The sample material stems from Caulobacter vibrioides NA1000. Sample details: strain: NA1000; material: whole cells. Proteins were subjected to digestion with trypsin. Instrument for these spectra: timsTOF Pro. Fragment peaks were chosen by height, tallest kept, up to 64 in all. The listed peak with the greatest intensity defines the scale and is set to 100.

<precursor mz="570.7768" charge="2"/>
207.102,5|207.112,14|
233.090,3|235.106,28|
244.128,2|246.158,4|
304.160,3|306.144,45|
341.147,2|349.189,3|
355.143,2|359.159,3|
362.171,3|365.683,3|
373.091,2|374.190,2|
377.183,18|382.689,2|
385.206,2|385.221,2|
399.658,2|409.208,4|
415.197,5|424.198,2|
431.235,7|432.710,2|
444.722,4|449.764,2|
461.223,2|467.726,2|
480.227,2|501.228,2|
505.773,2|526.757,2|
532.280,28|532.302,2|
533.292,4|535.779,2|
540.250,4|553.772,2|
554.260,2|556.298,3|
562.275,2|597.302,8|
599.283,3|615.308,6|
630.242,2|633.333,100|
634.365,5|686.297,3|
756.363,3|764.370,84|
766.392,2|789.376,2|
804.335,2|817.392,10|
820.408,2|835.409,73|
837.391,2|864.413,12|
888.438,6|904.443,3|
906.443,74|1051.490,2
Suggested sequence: AYAAMTTNAAR
Certainty: confident
Other possibilities: none
Elemental formula: C47H77N15O16S
Theoretical neutral mass: 1139.5393 Da
Error: -0.3 ppm
Share of listed intensity explained: 79%
Backbone bonds with an ion: 7 of 10
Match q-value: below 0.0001
Protein's organism: Caulobacter vibrioides
Order not fixed by the main ion series: A1-Y2, N8-A9, A10-R11
Peak assignments:
ion	m/z
a2	207.11
b2	235.11
y2	246.16
b3	306.14
a4	349.19
b4	377.18
y7^2	382.69
y8-H2O^2	409.21
y4	431.24
y9-H2O^2	444.72
y5	532.28
y6	633.33
y7	764.37
y8-H2O	817.39
y8	835.41
y9-H2O	888.44
y9	906.44
y10-H2O	1051.49